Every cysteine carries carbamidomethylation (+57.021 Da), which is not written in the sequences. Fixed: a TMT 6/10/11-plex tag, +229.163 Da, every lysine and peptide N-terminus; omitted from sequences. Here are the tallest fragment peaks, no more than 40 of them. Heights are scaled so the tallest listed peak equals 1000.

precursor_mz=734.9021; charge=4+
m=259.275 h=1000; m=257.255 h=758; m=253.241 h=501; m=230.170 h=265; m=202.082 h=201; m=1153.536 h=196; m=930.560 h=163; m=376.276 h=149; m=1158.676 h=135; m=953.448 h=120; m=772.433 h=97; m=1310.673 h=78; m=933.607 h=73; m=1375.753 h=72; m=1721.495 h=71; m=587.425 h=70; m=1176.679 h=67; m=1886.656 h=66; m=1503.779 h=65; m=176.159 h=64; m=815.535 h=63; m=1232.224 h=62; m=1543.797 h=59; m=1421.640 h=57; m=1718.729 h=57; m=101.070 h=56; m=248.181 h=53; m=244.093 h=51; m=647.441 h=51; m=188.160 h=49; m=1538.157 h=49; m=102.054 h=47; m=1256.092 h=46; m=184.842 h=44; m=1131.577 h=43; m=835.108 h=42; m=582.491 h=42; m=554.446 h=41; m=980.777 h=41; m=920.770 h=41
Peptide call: KIDDVEESEQENEEAKK (very high)
Chemical formula: C114[13C]16H214N26[15N]4O45
Calculated mass: 2935.5798 Da
Mass error: -0.2 ppm
Intensity explained: 22%
Cleavages seen: 8 of 16
Protein: Endonuclease/exonuclease/phosphatase domain-containing protein (MGAL_10B017030, A0A8B6C964)
Position in protein: 546-562
Species: Mytilus galloprovincialis
Measured neutral mass: 2935.579 Da
Peak identities: Q immonium (101.070), E immonium (102.054), tag ion (230.170), y1 (376.276), b1 (587.425), b3 (815.535), b4 (930.560), y4 (933.607), b6 (1158.676), y6 (1176.679), b9 (1503.779)

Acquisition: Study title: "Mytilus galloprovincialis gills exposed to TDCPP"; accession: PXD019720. Sample: Mytilus galloprovincialis. Conditions of this sample: run type: fraction series; material: gills; mixed conditions: control, solvent control (acetone) and TDCPP 10 µg/L at 7 and 28 days; extract: high pH reversed-phase peptide fraction; fraction: fraction 2. Proteolysis was carried out with trypsin. Instrument of acquisition: LTQ Orbitrap Elite.